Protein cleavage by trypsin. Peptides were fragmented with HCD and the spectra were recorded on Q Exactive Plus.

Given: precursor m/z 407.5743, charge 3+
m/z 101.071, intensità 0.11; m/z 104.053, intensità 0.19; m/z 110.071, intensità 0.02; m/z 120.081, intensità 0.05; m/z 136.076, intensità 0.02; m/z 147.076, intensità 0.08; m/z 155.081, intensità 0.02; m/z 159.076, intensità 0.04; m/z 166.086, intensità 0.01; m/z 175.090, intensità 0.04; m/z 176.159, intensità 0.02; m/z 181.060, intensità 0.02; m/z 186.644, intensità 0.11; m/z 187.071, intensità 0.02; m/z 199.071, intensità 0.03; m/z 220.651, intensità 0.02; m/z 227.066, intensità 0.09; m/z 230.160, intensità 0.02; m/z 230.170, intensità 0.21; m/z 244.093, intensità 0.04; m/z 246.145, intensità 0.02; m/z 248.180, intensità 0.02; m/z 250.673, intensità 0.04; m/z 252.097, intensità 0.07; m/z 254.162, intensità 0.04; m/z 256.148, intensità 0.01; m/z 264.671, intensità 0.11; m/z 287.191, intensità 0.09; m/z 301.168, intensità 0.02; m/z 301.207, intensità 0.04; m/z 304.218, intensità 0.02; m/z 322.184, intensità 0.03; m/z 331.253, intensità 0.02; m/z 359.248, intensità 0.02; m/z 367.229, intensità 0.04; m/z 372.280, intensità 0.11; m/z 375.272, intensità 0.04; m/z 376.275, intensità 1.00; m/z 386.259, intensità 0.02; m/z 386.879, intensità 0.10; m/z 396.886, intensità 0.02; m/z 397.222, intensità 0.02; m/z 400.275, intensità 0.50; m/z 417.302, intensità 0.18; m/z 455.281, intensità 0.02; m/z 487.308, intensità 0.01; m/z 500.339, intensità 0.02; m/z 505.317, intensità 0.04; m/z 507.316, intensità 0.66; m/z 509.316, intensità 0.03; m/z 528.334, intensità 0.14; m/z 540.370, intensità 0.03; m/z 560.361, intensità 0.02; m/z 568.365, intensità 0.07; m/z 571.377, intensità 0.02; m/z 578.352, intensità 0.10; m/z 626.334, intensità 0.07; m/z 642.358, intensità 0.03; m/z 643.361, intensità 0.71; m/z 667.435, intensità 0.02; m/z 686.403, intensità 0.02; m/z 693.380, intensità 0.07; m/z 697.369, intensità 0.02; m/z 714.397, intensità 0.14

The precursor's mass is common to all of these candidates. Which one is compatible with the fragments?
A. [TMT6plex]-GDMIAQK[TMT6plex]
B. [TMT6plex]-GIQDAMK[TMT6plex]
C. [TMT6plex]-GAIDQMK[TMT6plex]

Select B ([TMT6plex]-GIQDAMK[TMT6plex]).

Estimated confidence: 0.99
Annotated peaks: 376.28 is y1, 507.32 is y2, 254.16 is y2++, 578.35 is y3, 693.38 is y4, 287.19 is b1, 400.28 is b2, 528.33 is b3, 643.36 is b4, 714.40 is b5, 359.25 is y1-NH3, 626.33 is b4-NH3, 697.37 is b5-NH3, 372.28 is a2, 500.34 is a3, 686.40 is a5, 159.08 is int. DA-CO, 187.07 is int. DA, 244.09 is int. QD, 101.07 is immonium Q, 104.05 is immonium M, 230.17 is whole tag